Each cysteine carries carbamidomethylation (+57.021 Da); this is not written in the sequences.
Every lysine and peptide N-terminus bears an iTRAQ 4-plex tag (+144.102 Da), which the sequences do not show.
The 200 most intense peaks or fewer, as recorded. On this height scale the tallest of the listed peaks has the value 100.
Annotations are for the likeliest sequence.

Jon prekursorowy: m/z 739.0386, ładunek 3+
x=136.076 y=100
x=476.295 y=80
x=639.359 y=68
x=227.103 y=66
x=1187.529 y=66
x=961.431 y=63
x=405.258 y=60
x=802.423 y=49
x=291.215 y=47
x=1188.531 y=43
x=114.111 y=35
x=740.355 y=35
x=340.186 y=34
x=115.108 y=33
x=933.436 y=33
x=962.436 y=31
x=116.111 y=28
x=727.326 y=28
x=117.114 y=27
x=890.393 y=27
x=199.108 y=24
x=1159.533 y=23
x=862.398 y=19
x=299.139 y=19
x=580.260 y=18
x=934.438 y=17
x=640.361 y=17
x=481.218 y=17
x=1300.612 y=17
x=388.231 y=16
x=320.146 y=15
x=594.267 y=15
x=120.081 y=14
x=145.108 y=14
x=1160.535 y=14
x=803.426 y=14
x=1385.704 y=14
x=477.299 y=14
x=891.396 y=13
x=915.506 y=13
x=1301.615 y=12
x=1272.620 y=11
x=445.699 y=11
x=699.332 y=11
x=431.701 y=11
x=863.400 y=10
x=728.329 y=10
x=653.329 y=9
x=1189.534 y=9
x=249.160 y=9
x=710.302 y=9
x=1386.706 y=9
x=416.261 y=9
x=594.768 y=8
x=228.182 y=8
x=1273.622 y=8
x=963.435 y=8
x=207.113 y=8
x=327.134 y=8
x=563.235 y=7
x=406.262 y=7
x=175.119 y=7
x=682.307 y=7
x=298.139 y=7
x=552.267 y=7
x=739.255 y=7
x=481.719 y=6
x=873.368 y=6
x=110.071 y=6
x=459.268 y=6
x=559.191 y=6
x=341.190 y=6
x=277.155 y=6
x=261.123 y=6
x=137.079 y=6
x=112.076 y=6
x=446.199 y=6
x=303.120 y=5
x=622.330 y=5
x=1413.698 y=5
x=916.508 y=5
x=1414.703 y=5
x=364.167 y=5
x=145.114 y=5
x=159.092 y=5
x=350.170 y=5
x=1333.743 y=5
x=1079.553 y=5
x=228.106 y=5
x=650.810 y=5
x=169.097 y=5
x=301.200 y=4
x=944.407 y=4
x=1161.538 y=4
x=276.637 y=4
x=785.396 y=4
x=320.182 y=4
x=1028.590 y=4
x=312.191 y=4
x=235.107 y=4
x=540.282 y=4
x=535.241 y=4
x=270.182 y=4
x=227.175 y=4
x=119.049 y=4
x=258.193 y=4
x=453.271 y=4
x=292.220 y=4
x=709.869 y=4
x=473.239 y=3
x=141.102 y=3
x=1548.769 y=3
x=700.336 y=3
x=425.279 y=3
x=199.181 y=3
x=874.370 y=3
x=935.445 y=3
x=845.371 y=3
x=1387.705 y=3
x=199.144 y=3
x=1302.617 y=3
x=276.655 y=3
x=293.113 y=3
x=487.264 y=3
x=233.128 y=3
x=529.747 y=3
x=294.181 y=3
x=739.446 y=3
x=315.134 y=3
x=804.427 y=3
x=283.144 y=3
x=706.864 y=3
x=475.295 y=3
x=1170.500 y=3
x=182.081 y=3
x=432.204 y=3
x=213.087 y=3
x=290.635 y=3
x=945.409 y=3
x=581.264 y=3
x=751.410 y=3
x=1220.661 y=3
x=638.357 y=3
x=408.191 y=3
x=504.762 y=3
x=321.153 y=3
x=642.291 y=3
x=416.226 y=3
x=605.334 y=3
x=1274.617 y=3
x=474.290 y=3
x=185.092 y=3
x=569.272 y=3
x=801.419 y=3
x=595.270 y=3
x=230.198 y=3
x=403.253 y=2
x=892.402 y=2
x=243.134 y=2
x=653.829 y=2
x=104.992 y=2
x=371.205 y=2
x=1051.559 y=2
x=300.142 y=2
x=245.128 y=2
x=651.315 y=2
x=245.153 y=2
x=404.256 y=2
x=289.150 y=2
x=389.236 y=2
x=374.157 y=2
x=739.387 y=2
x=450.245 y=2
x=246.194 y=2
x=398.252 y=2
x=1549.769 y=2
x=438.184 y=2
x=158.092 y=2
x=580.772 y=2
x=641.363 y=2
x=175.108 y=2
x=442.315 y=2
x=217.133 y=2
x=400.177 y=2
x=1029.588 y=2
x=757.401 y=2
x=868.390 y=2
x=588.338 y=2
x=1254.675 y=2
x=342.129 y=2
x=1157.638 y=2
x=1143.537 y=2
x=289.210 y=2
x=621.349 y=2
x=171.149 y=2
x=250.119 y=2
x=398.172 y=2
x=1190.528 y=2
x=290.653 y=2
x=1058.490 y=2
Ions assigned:
291.215 → y1
405.258 → y2
476.295 → y3
639.359 → y4
320.182 → y4 2+
802.423 → y5
915.506 → y6
1028.590 → y7
388.231 → y2-NH3
459.268 → y3-NH3
621.349 → y4-H2O
622.330 → y4-NH3
785.396 → y5-NH3
398.172 → int. YYA
408.191 → int. PYF
642.291 → int. PYFYA
110.071 → immonium H
120.081 → immonium F
136.076 → immonium Y
145.108 → whole tag
114.111 → reporter ion
115.108 → reporter ion
116.111 → reporter ion
117.114 → reporter ion
137.079 → immonium Y M+1
292.220 → y1 M+1
389.236 → y2-NH3 M+1
406.262 → y2 M+1
477.299 → y3 M+1
640.361 → y4 M+1
641.363 → y4 M+2
803.426 → y5 M+1
804.427 → y5 M+2
916.508 → y6 M+1
1029.588 → y7 M+1
Peptide call: HPYFYAPELLYYANK and a potassium ion in place of a proton (+37.956 Da), position not fixed by the fragments
Confidence: 0.90
From protein: Albumin (ALB, P02769); Location: 169-183; Neutral mass: 2214.094 Da

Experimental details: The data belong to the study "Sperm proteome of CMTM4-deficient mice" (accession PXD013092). The sample analysed here came from Mus musculus. Experimental condition: material: sperm; itraq mix: Cmtm4 knockout and wild type. The protein sample was treated with trypsin for digestion. The instrument was Q Exactive.